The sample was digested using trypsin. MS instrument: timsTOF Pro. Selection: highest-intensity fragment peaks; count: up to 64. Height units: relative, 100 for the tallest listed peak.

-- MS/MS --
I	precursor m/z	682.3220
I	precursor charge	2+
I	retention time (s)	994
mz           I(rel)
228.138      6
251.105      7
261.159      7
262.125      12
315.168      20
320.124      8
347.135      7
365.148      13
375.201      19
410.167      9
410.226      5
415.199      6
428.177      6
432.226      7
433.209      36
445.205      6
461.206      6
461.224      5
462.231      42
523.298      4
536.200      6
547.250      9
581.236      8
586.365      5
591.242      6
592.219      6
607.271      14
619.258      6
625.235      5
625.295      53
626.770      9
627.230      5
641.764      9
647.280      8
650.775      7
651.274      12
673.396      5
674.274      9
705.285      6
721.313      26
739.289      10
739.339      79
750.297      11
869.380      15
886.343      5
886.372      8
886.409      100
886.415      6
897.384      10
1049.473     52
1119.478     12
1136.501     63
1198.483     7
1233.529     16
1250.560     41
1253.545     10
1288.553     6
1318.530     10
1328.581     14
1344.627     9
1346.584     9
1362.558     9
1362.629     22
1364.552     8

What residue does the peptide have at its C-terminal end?
K (lysine).

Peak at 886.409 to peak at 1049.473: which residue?
The gap amounts to 163.064; the matching residue is tyrosine (Y) at residue mass 163.063.

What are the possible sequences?
INSYFNYSNNK (0.99)

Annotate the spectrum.
261.16 (y2); 375.20 (y3); 462.23 (y4); 886.41 (y7); 1049.47 (y8); 1136.50 (y9); 1250.56 (y10); 228.14 (b2); 315.17 (b3); 625.30 (b5); 739.34 (b6); 445.21 (y4-NH3); 607.27 (y5-H2O); 721.31 (y6-H2O); 869.38 (y7-NH3); 1119.48 (y9-NH3); 1233.53 (y10-NH3); 461.21 (b4-NH3); 251.11 (int. SY); 347.14 (int. NSY-H2O); 365.15 (int. NSY)

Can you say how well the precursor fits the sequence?
Error in ppm: +6.6 (calculated m/z 682.3175).